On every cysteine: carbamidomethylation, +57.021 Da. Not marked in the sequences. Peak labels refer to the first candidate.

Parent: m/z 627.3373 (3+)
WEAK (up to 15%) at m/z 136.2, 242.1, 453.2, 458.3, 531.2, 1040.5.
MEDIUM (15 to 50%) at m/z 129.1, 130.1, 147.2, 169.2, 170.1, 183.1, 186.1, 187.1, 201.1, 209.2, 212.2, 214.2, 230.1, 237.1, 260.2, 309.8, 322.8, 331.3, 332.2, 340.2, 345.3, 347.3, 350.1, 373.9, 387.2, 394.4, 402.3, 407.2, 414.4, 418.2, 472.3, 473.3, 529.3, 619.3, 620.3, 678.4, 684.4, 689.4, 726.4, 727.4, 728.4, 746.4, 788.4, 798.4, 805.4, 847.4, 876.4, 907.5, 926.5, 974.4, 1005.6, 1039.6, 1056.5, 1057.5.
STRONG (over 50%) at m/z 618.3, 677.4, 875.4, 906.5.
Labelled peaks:
y1: 147.2
y2: 260.2
y3: 331.3
y4: 402.3
y5: 473.3
y7: 677.4
y8: 805.4
y9: 906.5
y10: 1005.6
b2: 237.1
b3: 350.1
b4: 407.2
b6: 618.3
b6²⁺: 309.8
b7: 689.4
b7²⁺: 345.3
b8: 746.4
b8²⁺: 373.9
b9: 875.4
b10: 974.4
y1-H2O: 129.1
b3-H2O: 332.2
b11-H2O²⁺: 529.3
a2: 209.2
b6 isotope: 619.3
y7 isotope: 678.4
b9 isotope: 876.4
y9 isotope: 907.5
Shortlist:
- HVLGPNAGEVTQGFAAALK | confident, 99%
Elemental formula: C84H134N24O25 | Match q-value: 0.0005 | From protein: Thioredoxin reductase 1, cytoplasmic (TXNRD1, Q16881) | Position in protein: 589-607 | Species: Homo sapiens | Precursor neutral mass: 1878.990 Da | Residues the ladder does not order: H1-V2, P5-N6, G13-F14

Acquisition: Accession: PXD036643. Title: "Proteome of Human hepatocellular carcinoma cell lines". Sample species: Homo sapiens. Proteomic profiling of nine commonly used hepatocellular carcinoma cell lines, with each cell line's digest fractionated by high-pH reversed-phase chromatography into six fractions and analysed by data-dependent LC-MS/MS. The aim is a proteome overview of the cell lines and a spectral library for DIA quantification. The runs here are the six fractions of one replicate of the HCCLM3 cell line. Recorded for this sample: run type: fraction series; strain: HCCLM3; material: cultured cells; health: hepatocellular carcinoma; medium: DMEM with 10% fetal bovine serum; extract: whole-cell lysate tryptic peptides, high-pH reversed-phase fractionated; fraction: 6. Proteolytic enzyme: trypsin. Instrument: Q Exactive HF; fragmentation: HCD. MS2 resolution: low (0.5 m/z tolerance).